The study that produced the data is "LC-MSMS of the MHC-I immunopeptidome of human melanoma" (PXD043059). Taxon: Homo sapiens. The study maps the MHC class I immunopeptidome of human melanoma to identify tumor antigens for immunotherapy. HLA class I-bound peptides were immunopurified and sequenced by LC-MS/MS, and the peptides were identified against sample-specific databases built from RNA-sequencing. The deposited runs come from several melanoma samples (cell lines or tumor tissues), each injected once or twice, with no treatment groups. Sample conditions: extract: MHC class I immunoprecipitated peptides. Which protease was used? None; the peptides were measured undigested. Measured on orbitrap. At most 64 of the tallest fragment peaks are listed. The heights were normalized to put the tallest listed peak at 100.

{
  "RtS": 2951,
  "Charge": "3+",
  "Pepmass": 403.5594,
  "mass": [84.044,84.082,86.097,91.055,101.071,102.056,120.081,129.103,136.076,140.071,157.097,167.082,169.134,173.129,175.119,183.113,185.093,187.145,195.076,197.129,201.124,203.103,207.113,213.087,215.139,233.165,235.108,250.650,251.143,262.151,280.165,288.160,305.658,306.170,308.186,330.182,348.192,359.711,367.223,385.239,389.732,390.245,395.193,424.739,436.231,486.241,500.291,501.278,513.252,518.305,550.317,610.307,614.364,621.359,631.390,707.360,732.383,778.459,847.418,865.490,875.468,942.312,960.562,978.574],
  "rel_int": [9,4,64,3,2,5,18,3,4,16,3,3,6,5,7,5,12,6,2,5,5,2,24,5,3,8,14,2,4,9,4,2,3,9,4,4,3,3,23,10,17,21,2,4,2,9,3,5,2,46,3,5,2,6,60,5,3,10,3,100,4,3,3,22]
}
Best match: ETLSFIQKSR (near certain, 99%)
Formula: C53H89N15O17
Error: +0.2 ppm
Cleavages seen: 8 of 9
From protein: Interleukin-1 receptor accessory protein (IL1RAP, Q9NPH3)
Location: 453-462
Species: Homo sapiens
Observed mass: 1207.656 Da
Residues whose order the peaks leave open: E1-T2
Explained peaks:
- 84.044: Imm-E-H2O
- 84.082: Imm-K-NH3
- 86.097: Imm-L/I
- 101.071: Imm-Q
- 102.056: a1
- 120.081: Imm-F
- 173.129: int LS-CO
- 175.119: y1
- 183.113: int LS-H2O
- 187.145: int TL-CO
- 197.129: int TL-H2O
- 201.124: int LS
- 203.103: a2
- 207.113: int SF-CO
- 213.087: b2-H2O
- 215.139: int TL
- 235.108: int SF
- 250.650: y4-H2O²⁺
- 251.143: y4-NH3²⁺
- 262.151: y2
- 330.182: int LSF-H2O
- 348.192: int LSF
- 389.732: y6²⁺
- 390.245: y3
- 424.739: y7-NH3²⁺
- 500.291: y4-H2O
- 501.278: y4-NH3
- 518.305: y4
- 614.364: y5-NH3
- 631.390: y5
- 778.459: y6
- 865.490: y7
- 960.562: y8-H2O
- 978.574: y8